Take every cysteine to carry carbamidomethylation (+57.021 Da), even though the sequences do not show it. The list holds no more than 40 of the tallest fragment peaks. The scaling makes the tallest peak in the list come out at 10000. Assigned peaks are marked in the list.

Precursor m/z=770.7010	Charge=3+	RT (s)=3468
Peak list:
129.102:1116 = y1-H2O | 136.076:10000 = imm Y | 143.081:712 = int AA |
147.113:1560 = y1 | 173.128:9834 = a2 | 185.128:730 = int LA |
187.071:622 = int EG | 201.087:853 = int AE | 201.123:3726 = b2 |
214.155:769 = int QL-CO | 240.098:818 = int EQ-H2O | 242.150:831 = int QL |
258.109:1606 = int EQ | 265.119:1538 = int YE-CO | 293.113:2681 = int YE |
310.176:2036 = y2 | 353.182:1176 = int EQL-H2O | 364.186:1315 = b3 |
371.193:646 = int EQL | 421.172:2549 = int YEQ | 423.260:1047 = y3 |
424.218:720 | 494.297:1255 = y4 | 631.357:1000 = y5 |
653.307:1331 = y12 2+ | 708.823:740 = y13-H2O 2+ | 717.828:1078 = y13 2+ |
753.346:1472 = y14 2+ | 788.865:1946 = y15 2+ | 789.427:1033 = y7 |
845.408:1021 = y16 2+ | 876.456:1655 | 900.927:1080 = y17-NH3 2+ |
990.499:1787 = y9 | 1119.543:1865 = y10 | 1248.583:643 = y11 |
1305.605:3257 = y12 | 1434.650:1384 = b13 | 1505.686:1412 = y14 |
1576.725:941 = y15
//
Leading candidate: SLYEQLAAEGEENSGTHALYK (confident)
Modifications: none
Molecular formula: C100H152N26O37
Error: +0.0 ppm
Cleavages seen: 17 of 20
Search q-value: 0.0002
Neutral mass: 2309.081 Da

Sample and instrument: Proteolytic enzyme: trypsin. MS instrument: Orbitrap Exploris 480 | fragmentation: HCD.